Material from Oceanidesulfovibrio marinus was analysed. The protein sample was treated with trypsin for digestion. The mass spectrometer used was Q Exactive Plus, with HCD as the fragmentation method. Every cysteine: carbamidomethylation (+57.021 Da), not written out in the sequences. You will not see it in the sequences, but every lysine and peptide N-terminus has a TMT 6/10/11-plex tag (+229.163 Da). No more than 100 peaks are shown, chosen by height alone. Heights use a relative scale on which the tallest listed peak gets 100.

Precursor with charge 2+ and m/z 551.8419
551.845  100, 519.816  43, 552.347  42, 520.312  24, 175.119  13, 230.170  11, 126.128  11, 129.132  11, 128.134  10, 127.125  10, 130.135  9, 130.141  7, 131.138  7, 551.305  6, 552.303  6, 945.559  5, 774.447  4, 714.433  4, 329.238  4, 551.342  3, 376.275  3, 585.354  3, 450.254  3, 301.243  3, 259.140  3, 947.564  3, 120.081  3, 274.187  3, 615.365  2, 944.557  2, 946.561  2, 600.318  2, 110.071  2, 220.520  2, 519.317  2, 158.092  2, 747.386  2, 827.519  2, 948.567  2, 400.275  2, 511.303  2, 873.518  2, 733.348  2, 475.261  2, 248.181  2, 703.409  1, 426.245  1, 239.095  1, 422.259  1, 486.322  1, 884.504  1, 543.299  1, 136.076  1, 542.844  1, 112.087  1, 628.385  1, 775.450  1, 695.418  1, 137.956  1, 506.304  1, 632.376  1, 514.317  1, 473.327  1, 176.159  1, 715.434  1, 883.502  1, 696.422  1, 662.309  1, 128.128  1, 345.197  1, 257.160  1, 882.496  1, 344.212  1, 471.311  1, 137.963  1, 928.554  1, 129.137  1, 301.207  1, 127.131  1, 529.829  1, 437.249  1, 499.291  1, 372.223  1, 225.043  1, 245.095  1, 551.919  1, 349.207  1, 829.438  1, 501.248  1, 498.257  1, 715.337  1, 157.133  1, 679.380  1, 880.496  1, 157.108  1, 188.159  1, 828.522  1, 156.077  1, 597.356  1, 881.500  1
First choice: VAAGSVITR
Conf.: 0.99
Molecular formula: C45[13C]4H88N13[15N]O14
Theoretical neutral mass: 1101.6709 Da
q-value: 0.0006
Neutral mass: 1101.669 Da
Cleavage: one end was not made by the enzyme
Residues whose order the peaks leave open: G4-S5
Peak identities:
mz,ion
551.845,precursor^2
552.347,precursor^2 iso1
175.119,y1
230.170,cleaved tag
126.128,reporter
129.132,reporter
128.134,reporter
127.125,reporter
130.135,reporter
130.141,reporter
131.138,reporter
774.447,y8
714.433,b6
329.238,b1
301.243,a1
259.140,y2-NH3
615.365,b5
158.092,y1-NH3
827.519,b7
400.275,b2
703.409,y7
112.087,Imm-R-NH3
775.450,y8 iso1
632.376,y6
715.434,b6 iso1
128.128,reporter
471.311,b3
129.137,reporter
127.131,reporter
372.223,y3-NH3
157.108,y1-H2O
828.522,b7 iso1
597.356,b5-H2O